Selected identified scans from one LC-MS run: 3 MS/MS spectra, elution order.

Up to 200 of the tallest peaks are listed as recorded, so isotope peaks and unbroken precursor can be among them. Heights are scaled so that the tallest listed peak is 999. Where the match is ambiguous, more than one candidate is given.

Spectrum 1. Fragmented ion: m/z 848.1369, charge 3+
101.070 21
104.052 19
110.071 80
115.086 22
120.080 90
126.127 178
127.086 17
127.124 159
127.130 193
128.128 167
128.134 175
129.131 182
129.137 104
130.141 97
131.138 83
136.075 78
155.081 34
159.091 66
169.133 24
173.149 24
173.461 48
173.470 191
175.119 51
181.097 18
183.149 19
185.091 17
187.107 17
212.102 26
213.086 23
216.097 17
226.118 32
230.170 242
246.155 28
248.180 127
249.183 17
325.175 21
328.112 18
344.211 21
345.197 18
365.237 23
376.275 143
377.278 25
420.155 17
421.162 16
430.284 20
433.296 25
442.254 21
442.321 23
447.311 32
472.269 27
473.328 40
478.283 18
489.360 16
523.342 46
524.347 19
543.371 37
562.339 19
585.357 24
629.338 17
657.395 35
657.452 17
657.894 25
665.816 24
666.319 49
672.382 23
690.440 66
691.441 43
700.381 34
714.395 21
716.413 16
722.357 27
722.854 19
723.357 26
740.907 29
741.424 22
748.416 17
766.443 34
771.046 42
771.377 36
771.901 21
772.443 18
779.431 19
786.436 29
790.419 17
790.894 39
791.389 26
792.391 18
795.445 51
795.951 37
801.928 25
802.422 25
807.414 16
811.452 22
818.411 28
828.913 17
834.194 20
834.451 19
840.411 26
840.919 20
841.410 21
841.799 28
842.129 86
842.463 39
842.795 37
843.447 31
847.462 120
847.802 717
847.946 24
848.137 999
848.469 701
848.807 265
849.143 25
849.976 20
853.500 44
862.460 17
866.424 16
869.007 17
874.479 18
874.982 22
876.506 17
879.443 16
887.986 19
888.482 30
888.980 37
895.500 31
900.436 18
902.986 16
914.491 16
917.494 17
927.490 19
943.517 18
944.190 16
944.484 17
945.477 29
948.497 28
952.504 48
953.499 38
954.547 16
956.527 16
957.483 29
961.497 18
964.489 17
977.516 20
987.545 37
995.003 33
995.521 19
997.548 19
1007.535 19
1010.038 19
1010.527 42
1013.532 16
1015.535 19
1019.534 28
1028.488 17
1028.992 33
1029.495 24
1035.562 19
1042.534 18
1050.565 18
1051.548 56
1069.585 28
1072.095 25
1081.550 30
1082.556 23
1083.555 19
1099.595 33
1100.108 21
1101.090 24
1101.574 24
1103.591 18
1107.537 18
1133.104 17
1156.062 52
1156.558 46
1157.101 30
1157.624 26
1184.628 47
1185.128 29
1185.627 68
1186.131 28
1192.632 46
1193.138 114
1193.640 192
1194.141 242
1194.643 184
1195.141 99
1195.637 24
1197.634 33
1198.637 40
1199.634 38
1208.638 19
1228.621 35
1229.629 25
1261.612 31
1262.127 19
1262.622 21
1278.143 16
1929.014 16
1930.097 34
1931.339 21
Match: [TMT6plex]-NGAIEELK[TMT6plex]FEGEGWFK[TMT6plex] selected as M+1
Est. probability: 0.99
Could also be: nothing close
What each peak is:
mz,ion
120.080,Imm-F
126.127,tag reporter
127.124,tag reporter
127.130,tag reporter
128.128,tag reporter
128.134,tag reporter
129.131,tag reporter
129.137,tag reporter
130.141,tag reporter
131.138,tag reporter
159.091,Imm-W
230.170,intact tag
344.211,b1
376.275,y1
377.278,y1 13C
472.269,b3
523.342,y2
524.347,y2 13C
585.357,b4
657.395,b8++
657.894,b8++ 13C
714.395,b5
766.443,y4
786.436,b10-H2O++
795.445,b10++
795.951,b10++ 13C
841.799,precursor-H2O+++
842.129,precursor-NH3+++
842.463,precursor-NH3+++ 13C
842.795,precursor-NH3+++ 13C2
843.447,b6
847.802,precursor+++
848.137,precursor+++ 13C
848.469,precursor+++ 13C2
848.807,precursor+++ 13C3
849.976,y10++
888.482,b12++
888.980,b12++ 13C
895.500,y5
914.491,y11++
952.504,y6
953.499,y6 13C
956.527,b7
1010.038,b14++
1035.562,y13++
1081.550,y7
1082.556,y7 13C
1083.555,y7 13C2
1099.595,y15++
1228.621,y8
1229.629,y8 13C

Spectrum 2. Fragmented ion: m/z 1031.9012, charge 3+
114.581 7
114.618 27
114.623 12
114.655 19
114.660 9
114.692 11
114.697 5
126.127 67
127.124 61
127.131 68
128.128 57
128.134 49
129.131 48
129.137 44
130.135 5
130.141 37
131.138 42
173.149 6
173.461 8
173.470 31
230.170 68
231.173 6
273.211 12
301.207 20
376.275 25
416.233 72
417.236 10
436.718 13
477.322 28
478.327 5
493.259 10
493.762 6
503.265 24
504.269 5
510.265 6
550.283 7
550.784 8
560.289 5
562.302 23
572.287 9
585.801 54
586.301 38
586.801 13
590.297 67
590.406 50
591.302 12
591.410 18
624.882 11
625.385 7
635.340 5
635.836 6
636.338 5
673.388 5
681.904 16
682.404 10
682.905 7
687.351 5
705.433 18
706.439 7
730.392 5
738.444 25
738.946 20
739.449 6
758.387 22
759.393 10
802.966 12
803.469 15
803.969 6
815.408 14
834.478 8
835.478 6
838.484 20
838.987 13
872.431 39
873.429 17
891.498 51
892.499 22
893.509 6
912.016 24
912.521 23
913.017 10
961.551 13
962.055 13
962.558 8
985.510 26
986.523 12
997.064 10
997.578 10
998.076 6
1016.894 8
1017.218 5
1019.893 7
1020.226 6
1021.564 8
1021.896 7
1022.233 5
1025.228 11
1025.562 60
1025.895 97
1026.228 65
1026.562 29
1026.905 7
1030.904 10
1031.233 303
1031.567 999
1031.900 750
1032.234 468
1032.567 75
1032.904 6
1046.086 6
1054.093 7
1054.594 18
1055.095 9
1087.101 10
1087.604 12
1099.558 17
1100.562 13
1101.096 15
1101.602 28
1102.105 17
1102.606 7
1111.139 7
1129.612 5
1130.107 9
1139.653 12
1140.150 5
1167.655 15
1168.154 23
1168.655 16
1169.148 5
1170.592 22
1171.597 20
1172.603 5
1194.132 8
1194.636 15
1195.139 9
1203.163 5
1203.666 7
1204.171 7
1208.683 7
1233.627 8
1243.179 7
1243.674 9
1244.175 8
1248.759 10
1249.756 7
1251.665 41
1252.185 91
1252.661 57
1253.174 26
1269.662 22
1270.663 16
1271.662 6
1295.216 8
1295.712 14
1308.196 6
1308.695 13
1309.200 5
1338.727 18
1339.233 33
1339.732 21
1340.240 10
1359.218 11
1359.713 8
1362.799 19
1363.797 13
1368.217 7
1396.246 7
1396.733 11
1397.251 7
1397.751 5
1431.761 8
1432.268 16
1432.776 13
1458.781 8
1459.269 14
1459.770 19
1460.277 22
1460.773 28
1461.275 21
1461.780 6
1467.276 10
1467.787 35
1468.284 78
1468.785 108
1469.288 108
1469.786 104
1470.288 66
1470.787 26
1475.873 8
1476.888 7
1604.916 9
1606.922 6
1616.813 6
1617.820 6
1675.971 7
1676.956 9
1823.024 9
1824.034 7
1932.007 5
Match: [TMT6plex]-ADSSPAGGLNAVFAEINK[TMT6plex]GEDITK[TMT6plex] selected as M+2
Est. probability: 0.99
Could also be: nothing close
What each peak is:
mz,ion
126.127,tag reporter
127.124,tag reporter
127.131,tag reporter
128.128,tag reporter
128.134,tag reporter
129.131,tag reporter
129.137,tag reporter
130.135,tag reporter
130.141,tag reporter
131.138,tag reporter
230.170,intact tag
231.173,intact tag 13C
273.211,a1
301.207,b1
376.275,y1
416.233,b2
417.236,b2 13C
477.322,y2
478.327,y2 13C
503.265,b3
504.269,b3 13C
510.265,internal PAGGLN
562.302,a4
572.287,b4-H2O
590.297,b4
590.406,y3
591.302,b4 13C
591.410,y3 13C
624.882,y7++
625.385,y7++ 13C
673.388,y8-NH3++
681.904,y8++
682.404,y8++ 13C
682.905,y8++ 13C2
687.351,b5
705.433,y4
706.439,y4 13C
730.392,a6
738.444,y9++
738.946,y9++ 13C
739.449,y9++ 13C2
758.387,b6
759.393,b6 13C
802.966,y10++
803.469,y10++ 13C
803.969,y10++ 13C2
815.408,b7
834.478,y5
835.478,y5 13C
838.484,y11++
838.987,y11++ 13C
872.431,b8
873.429,b8 13C
891.498,y6
892.499,y6 13C
893.509,y6 13C2
912.016,y12++
912.521,y12++ 13C
913.017,y12++ 13C2
961.551,y13++
962.055,y13++ 13C
962.558,y13++ 13C2
985.510,b9
997.064,y14++
1025.228,precursor-H2O+++
1025.562,precursor-NH3+++
1025.895,precursor-NH3+++ 13C
1026.228,precursor-NH3+++ 13C2
1026.562,precursor-NH3+++ 13C3
1031.233,precursor+++
1031.567,precursor+++ 13C
1031.900,precursor+++ 13C2
1032.234,precursor+++ 13C3
1054.093,y15++
1054.594,y15++ 13C
1055.095,y15++ 13C2
1099.558,b10
1100.562,b10 13C
1101.096,b18++
1101.602,b18++ 13C
1102.105,b18++ 13C2
1102.606,b18++ 13C3
1129.612,b19++
1130.107,b19++ 13C
1167.655,y18++
1168.154,y18++ 13C
1168.655,y18++ 13C2
1169.148,y18++ 13C3
1170.592,b11
1171.597,b11 13C
1172.603,b11 13C2
1194.132,b20++
1194.636,b20++ 13C
1195.139,b20++ 13C2
1203.163,y19++
1203.666,y19++ 13C
1204.171,y19++ 13C2
1243.179,y20-NH3++
1243.674,y20-NH3++ 13C
1244.175,y20-NH3++ 13C2
1248.759,y7
1249.756,y7 13C
1269.662,b12
1270.663,b12 13C
1271.662,b12 13C2
1295.216,y21++
1295.712,y21++ 13C
1308.196,b22++
1308.695,b22++ 13C
1309.200,b22++ 13C2
1338.727,y22++
1339.233,y22++ 13C
1339.732,y22++ 13C2
1340.240,y22++ 13C3
1362.799,y8
1363.797,y8 13C
1396.246,y23++
1475.873,y9
1476.888,y9 13C
1604.916,y10
1616.813,b15
1617.820,b15 13C
1675.971,y11
1823.024,y12
1824.034,y12 13C

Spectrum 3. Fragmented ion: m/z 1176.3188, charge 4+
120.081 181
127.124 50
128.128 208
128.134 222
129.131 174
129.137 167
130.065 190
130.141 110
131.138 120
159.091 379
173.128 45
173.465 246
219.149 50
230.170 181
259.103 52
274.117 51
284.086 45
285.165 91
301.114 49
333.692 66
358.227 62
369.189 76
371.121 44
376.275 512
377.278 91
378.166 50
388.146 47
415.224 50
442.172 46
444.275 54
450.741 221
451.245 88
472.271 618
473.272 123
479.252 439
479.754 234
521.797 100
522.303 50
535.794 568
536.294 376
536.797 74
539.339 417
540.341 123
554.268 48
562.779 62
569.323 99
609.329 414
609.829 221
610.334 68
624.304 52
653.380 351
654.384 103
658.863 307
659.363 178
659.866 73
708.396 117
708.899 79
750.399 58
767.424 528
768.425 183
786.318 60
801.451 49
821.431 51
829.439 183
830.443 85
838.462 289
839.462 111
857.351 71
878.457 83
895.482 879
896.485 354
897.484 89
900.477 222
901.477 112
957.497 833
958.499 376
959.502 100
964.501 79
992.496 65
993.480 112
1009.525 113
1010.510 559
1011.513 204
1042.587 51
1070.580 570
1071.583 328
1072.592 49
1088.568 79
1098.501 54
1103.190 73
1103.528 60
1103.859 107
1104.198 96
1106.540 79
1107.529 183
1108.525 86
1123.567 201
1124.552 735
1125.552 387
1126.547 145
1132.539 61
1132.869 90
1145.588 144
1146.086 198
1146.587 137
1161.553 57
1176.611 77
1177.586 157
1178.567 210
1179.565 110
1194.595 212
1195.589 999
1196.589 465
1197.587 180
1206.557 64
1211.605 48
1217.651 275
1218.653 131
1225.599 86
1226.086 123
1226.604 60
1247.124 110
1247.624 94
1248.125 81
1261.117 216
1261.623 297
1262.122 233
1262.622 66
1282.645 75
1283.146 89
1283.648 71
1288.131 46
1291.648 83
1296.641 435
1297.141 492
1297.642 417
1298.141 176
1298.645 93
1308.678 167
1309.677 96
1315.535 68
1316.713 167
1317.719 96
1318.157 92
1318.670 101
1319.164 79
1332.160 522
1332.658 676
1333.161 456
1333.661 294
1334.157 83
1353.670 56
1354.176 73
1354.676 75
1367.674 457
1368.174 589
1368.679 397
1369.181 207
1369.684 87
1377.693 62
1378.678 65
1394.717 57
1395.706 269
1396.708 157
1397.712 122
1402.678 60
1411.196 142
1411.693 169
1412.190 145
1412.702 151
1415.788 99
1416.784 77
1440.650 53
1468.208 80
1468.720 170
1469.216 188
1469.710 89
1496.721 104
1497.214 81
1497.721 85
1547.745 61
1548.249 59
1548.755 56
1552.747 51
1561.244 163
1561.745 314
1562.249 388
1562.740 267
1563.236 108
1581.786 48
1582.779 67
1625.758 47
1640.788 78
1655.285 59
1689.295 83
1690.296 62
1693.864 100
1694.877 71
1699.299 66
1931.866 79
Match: [TMT6plex]-GANPPYAGIFVVYDLPDRDC[Carbamidomethyl]AAAASNGEWSIANN[Deamidated]GANNYK[TMT6plex]
Est. probability: 0.95
Could also be: nothing close
What each peak is:
mz,ion
120.081,Imm-F
127.124,tag reporter
128.128,tag reporter
128.134,tag reporter
129.131,tag reporter
129.137,tag reporter
130.141,tag reporter
131.138,tag reporter
159.091,Imm-W
230.170,intact tag
259.103,internal SNG
274.117,internal WS
301.114,internal NGE
358.227,b2
369.189,internal PDR
376.275,y1
377.278,y1 13C
378.166,internal VYD
388.146,internal SNGE
444.275,a3
472.271,b3
473.272,b3 13C
539.339,y2
540.341,y2 13C
554.268,y8-NH3++
562.779,y8++
569.323,b4
653.380,y3
654.384,y3 13C
750.399,y4-NH3
767.424,y4
768.425,y4 13C
821.431,y5-NH3
829.439,b6
830.443,b6 13C
838.462,y5
839.462,y5 13C
878.457,y6-NH3
895.482,y6
896.485,y6 13C
897.484,y6 13C2
900.477,b7
901.477,b7 13C
957.497,b8
958.499,b8 13C
959.502,b8 13C2
993.480,y7-NH3
1010.510,y7
1011.513,y7 13C
1042.587,a9
1070.580,b9
1071.583,b9 13C
1072.592,b9 13C2
1107.529,y8-NH3
1108.525,y8-NH3 13C
1124.552,y8
1125.552,y8 13C
1126.547,y8 13C2
1145.588,b19++
1146.086,b19++ 13C
1146.587,b19++ 13C2
1178.567,y9-NH3
1179.565,y9-NH3 13C
1195.589,y9
1196.589,y9 13C
1197.587,y9 13C2
1217.651,b10
1218.653,b10 13C
1225.599,b20++
1261.117,b21++
1261.623,b21++ 13C
1262.122,b21++ 13C2
1262.622,b21++ 13C3
1288.131,b22-NH3++
1291.648,y10-NH3
1296.641,b22++
1297.141,b22++ 13C
1297.642,b22++ 13C2
1298.141,b22++ 13C3
1308.678,y10
1309.677,y10 13C
1316.713,b11
1317.719,b11 13C
1332.160,b23++
1332.658,b23++ 13C
1333.161,b23++ 13C2
1333.661,b23++ 13C3
1367.674,b24++
1368.174,b24++ 13C
1368.679,b24++ 13C2
1369.181,b24++ 13C3
1377.693,y11-H2O
1395.706,y11
1396.708,y11 13C
1397.712,y11 13C2
1402.678,b25-NH3++
1411.196,b25++
1411.693,b25++ 13C
1412.190,b25++ 13C2
1412.702,b25++ 13C3
1415.788,b12
1416.784,b12 13C
1468.208,b26++
1468.720,b26++ 13C
1469.216,b26++ 13C2
1469.710,b26++ 13C3
1496.721,b27++
1497.214,b27++ 13C
1497.721,b27++ 13C2
1561.244,b28++
1561.745,b28++ 13C
1562.249,b28++ 13C2
1562.740,b28++ 13C3
1581.786,y12
1582.779,y12 13C
1689.295,b30-NH3++
1693.864,b14
1694.877,b14 13C

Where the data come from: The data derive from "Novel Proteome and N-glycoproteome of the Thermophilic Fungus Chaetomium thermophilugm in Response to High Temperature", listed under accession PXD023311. The specimen is from Thermochaetoides thermophila. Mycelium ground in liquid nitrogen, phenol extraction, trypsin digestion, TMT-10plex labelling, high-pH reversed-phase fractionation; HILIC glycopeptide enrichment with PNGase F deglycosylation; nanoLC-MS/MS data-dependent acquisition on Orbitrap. Experimental condition: strain: CGMCC 3.17990; material: mycelium; medium: CCM medium; time: 3 days growth; temperature: 30, 50 and 55 °C mixed in one TMT set; fraction: 2. The digestion used trypsin. Precursors were fragmented using HCD; instrument: Q Exactive Plus.